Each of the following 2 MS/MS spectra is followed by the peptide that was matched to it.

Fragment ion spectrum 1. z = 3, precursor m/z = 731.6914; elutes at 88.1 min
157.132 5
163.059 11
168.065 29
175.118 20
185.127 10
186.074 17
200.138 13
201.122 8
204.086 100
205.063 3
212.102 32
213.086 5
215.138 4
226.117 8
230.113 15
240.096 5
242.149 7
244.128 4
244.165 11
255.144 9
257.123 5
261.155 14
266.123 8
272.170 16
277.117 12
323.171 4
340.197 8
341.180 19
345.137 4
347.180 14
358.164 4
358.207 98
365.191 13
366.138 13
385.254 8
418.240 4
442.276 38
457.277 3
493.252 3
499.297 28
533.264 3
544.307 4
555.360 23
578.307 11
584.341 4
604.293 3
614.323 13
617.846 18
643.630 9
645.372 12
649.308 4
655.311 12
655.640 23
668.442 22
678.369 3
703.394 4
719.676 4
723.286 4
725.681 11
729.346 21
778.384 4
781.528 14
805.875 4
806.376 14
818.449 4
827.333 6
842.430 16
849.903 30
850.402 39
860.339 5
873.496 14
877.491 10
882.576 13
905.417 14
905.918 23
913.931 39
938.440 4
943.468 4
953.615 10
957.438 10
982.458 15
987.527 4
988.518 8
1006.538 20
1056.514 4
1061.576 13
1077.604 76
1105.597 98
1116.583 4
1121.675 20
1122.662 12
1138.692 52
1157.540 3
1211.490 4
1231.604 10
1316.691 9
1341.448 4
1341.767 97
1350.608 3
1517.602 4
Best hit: AN[+1054.3700]ATLLLGPLR, 90%
Modifications: an N-glycan of composition HexNAc2Hex4 on N2
Bonds covered: 8 of 10
From protein: Neurocan core protein (NCAN, O14594)
Protein's organism: Homo sapiens
Residues the ladder does not order: A1-N2, P9-L10
Annotation: 168.065 [HexNAc-2H2O]; 175.118 [y1]; 186.074 [HexNAc-H2O]; 204.086 [HexNAc]; 240.096 [b3-17]; 257.123 [b3]; 366.138 [HexHexNAc]; 385.254 [y3]; 442.276 [y4]; 555.360 [y5]; 584.341 [b6]; 668.442 [y6]; 781.528 [y7]; 882.576 [y8]; 953.615 [y9]; 1138.692 [Y0]; 1341.767 [Y1]

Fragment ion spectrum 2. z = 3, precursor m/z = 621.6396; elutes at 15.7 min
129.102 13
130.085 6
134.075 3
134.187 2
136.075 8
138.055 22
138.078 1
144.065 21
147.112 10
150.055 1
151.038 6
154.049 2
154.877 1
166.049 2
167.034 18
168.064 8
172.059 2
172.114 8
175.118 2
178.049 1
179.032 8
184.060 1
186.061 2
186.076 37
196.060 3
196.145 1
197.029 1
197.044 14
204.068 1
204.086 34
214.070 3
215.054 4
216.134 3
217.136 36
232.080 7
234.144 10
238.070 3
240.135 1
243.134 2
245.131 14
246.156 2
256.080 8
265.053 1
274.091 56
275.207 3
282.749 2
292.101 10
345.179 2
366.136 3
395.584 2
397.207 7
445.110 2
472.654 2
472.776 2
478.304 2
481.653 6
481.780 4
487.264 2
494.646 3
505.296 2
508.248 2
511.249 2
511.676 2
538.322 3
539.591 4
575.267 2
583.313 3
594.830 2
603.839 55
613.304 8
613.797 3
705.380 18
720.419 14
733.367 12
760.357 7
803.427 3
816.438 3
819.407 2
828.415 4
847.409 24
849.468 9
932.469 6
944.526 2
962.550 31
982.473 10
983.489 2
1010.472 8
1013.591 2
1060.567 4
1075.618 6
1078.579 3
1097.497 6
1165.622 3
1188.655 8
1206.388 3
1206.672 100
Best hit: MILESKTEKK with O-linked sugar of composition HexNAc1Hex1NeuAc1 (+656.228 Da); the site is not settled, 90%
Annotation: 129.102 [y1-18]; 130.085 [y1-17]; 138.055 [HexNAc fragment]; 144.065 [HexNAc fragment]; 147.112 [y1]; 168.064 [HexNAc-2H2O]; 186.076 [HexNAc-H2O]; 204.086 [HexNAc]; 216.134 [int SK]; 217.136 [a2]; 243.134 [int LE]; 245.131 [b2]; 274.091 [NeuAc-H2O]; 275.207 [y2]; 292.101 [NeuAc]; 366.136 [HexHexNAc]; 472.776 [y8-18^2]; 481.780 [y8^2]; 487.264 [b4]; 505.296 [y4]; 538.322 [y9^2]; 603.839 [Y0^2]; 705.380 [Y1^2]; 720.419 [y6]; 803.427 [b7]; 849.468 [y7]; 932.469 [b8]; 944.526 [y8-18]; 962.550 [y8]; 1060.567 [b9]; 1075.618 [y9]; 1206.672 [Y0]

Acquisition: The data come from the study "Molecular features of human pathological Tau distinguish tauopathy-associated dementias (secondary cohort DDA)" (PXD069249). Species sampled: Homo sapiens. Pathological Tau was isolated from post-mortem brain tissue of people with different tauopathies to find disease-specific molecular features. This subset compares progressive supranuclear palsy, corticobasal degeneration and Pick's disease in one brain region (Brodmann area 39). Brain homogenised, sarkosyl-insoluble fraction isolated, FASP digestion with trypsin, C18 desalting; nanoLC (120 min gradient, C18) on Q Exactive, label-free DDA with HCD. Cleavage enzyme: trypsin. The mass spectrometer used was Q Exactive HF, with HCD as the fragmentation method.